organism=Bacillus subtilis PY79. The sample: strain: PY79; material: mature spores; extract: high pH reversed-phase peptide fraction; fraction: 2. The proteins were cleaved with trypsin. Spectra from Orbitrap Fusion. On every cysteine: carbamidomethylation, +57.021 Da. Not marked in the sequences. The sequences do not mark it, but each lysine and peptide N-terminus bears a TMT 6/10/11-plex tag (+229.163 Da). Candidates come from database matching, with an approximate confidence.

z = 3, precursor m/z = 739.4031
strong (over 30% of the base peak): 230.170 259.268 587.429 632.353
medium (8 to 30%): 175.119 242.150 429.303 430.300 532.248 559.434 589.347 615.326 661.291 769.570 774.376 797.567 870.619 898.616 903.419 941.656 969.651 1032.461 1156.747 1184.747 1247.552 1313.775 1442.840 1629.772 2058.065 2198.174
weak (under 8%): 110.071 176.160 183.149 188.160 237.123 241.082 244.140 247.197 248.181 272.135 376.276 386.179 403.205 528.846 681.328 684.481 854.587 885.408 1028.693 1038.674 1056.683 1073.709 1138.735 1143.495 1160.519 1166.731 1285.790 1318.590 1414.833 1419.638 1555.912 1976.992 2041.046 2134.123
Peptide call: KPITASQEELEENNR
Match confidence: 99%
Modified residues: only the fixed ones; Chemical formula: C88[13C]8H160N24[15N]2O33; Error: +1.1 ppm; Bonds covered: 13 of 14; From protein: Ribosomal RNA small subunit methyltransferase H (rsmH, Q07876)
Fragment matches:
y1	175.119
y3	403.205
y4	532.248
y5	661.291
y6	774.376
y7	903.419
y8	1032.461
y9	1160.519
y10	1247.552
y11	1318.590
y12	1419.638
y14	1629.772
b1	587.429
b2	684.481
b3	797.567
b4	898.616
b5	969.651
b6	1056.683
b6++	528.846
b7	1184.747
b8	1313.775
b9	1442.840
b10	1555.912
y2-NH3	272.135
y3-NH3	386.179
y7-H2O	885.408
y9-NH3	1143.495
b6-H2O	1038.674
b7-H2O	1166.731
a1	559.434
a3	769.570
a4	870.619
a5	941.656
a6	1028.693
a7	1156.747
a8	1285.790
a9	1414.833
cleaved tag	230.170